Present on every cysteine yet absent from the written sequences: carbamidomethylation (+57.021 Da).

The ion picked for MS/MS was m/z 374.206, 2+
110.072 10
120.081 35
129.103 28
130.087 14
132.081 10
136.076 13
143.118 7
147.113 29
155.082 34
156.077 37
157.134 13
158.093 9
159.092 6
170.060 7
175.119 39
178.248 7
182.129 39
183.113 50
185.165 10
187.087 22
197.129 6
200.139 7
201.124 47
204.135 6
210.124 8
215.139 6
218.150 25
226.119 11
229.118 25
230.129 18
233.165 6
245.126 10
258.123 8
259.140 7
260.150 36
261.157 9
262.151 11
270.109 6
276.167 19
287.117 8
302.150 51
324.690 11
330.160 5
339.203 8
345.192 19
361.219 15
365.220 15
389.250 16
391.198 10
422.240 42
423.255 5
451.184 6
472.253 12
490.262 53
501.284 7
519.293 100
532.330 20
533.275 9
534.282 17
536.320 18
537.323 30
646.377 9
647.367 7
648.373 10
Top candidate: LDPGFAK [0.99]
Mods: none | Molecular formula: C35H54N8O10 | Matched intensity: 39% | Backbone bonds with an ion: 5 of 6 | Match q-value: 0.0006 | Order not fixed by the main ion series: L1-D2
Ion assignments: 147.11: y(1), 218.15: y(2), 365.22: y(3), 422.24: y(4), 519.29: y(5), 260.15: y(5)++, 229.12: b(2), 129.10: y(1)-H2O, 130.09: y(1)-NH3, 200.14: y(2)-H2O, 201.12: a(2), 270.11: internal DPG, 302.15: internal PGF, 120.08: imm. F

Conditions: The sample material stems from Moorella thermoacetica ATCC 39073. The sample: strain: ATCC 39073. Digestion protease: trypsin. Setup: Orbitrap Fusion Lumos, HCD.